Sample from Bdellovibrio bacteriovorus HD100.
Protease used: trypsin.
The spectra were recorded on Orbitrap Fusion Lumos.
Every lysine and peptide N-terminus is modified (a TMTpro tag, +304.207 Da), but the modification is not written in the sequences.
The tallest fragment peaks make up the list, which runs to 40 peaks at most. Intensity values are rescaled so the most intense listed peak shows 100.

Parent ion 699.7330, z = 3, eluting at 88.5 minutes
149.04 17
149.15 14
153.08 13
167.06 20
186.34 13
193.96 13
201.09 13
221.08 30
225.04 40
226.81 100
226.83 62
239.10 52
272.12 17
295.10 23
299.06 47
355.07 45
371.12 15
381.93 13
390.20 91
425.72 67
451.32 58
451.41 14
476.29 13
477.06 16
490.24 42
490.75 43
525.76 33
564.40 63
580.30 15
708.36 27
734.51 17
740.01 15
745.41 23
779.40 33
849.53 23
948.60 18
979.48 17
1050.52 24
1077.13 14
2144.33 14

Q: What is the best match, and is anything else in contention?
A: SGMQAAEAVVDGLIK 99%

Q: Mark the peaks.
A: 451.32 is y1, 564.40 is y2, 734.51 is y4, 849.53 is y5, 948.60 is y6, 580.30 is b3, 708.36 is b4, 779.40 is b5, 979.48 is b7, 1050.52 is b8, 272.12 is internal AAE

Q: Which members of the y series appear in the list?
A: y1, y2, y4, y5 and y6.

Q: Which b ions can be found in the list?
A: b3, b4, b5, b7 and b8.